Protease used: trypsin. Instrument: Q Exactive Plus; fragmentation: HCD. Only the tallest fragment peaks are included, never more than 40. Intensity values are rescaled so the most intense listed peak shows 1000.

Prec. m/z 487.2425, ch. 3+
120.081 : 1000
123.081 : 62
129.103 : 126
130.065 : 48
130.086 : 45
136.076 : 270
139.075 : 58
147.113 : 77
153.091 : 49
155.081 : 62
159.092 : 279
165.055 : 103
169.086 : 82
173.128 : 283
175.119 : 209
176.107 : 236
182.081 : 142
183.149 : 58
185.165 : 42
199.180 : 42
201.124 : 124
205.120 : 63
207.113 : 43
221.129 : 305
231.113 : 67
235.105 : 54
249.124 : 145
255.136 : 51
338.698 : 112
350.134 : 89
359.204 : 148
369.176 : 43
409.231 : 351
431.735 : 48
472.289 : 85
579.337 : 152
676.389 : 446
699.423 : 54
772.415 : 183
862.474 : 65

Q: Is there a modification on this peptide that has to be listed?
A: None.

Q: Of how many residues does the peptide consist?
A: A total of 12 residues.

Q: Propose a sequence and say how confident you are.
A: FTFSDWPGLPHR
Reliability: high, 99%

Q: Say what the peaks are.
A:
175.119: y1
409.231: y3
205.120: y3 2+
579.337: y5
676.389: y6
338.698: y6 2+
862.474: y7
431.735: y7 2+
249.124: b2
231.113: b2-H2O
221.129: a2
155.081: int PG
350.134: int FSD
120.081: imm(F)
159.092: imm(W)

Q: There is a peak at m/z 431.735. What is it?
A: The signal at m/z 431.735 corresponds to y7 2+, namely the last 7 residues (WPGLPHR), charge 2+.